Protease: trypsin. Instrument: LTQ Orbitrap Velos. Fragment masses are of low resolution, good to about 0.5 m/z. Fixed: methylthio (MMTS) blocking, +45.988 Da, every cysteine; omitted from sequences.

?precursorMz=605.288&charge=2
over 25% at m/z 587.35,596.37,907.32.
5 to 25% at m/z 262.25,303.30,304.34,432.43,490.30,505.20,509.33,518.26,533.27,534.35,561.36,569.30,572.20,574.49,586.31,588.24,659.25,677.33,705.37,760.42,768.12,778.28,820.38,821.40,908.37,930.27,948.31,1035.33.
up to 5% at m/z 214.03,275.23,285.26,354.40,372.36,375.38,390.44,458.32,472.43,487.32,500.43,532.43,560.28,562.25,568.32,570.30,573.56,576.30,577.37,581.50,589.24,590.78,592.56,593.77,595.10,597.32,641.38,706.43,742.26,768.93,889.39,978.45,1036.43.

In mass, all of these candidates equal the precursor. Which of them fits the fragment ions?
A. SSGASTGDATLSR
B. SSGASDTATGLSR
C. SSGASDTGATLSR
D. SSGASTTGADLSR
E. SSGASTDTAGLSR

(B)

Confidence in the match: confident
Explained peaks: parent-H2O 2+ = 596.37, y_6-NH3 = 587.35, y_9 = 907.32, y_5 = 533.27, y_4 = 432.43, y_8 = 820.38, y_7 = 705.37, y_11-H2O 2+ = 509.33, y_11 2+ = 518.26, y_6-H2O = 586.31, y_9 isotope = 908.37, y_2 = 262.25, b_12 or y_11 = 1035.33, b_9 = 778.28, y_5 isotope = 534.35, b_6 = 505.20, b_8 = 677.33, b_11 = 948.31, b_8-H2O = 659.25, y_8 isotope = 821.40, b_9-H2O = 760.42, a_4 = 275.23, b_3-H2O = 214.03, y_3 = 375.38, y_7 isotope = 706.43, y_10 = 978.45, y_9-H2O = 889.39